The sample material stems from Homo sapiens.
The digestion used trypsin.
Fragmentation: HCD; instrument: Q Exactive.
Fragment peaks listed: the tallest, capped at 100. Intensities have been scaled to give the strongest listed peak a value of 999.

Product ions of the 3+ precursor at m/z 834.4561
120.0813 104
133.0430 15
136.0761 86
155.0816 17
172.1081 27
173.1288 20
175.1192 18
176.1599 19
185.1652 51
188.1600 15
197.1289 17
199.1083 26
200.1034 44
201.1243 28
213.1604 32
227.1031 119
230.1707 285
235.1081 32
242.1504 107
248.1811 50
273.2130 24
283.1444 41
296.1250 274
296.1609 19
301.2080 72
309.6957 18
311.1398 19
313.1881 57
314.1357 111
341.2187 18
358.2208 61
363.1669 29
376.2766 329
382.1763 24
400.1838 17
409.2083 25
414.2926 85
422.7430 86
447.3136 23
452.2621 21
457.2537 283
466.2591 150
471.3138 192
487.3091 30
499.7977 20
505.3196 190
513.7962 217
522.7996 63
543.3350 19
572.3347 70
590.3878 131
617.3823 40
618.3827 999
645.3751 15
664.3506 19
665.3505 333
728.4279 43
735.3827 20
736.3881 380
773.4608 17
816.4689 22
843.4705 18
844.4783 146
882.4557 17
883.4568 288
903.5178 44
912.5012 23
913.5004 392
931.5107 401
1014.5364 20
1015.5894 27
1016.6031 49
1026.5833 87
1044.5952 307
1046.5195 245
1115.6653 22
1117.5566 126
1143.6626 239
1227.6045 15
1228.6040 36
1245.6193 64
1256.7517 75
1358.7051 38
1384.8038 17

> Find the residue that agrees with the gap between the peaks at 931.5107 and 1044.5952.
Gap 113.0845: leucine or isoleucine (L/I), residue mass 113.0841.

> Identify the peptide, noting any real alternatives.
(tmt)-ALGFPESLVIQAYFAC(cam)EK(tmt)
Estimated confidence: 99%

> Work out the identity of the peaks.
120.0813 immonium F, 133.0430 immonium C(cam), 136.0761 immonium Y, 172.1081 QA-CO internal, 173.1288 SL-CO internal, 185.1652 LV-CO internal, 199.1083 PE-CO internal, 200.1034 QA internal, 201.1243 SL internal, 213.1604 LV internal, 227.1031 PE internal, 230.1707 tag ion, 235.1081 AY internal, 242.1504 IQ internal, 273.2130 a1, 283.1444 YF-CO internal, 296.1250 PES-H2O internal, 301.2080 b1, 311.1398 YF internal, 313.1881 IQA internal, 314.1357 PES internal, 341.2187 VIQ internal, 363.1669 QAY internal, 376.2766 y1, 382.1763 AYF internal, 414.2926 b2, 471.3138 b3, 487.3091 y2-H2O, 505.3196 y2, 590.3878 a4, 618.3827 b4, 665.3505 y3, 736.3881 y4, 844.4783 b6, 883.4568 y5, 903.5178 a7, 913.5004 b7-H2O, 931.5107 b7, 1016.6031 a8, 1026.5833 b8-H2O, 1044.5952 b8, 1046.5195 y6, 1115.6653 a9, 1117.5566 y7, 1143.6626 b9, 1227.6045 y8-H2O, 1245.6193 y8, 1256.7517 b10, 1358.7051 y9, 1384.8038 b11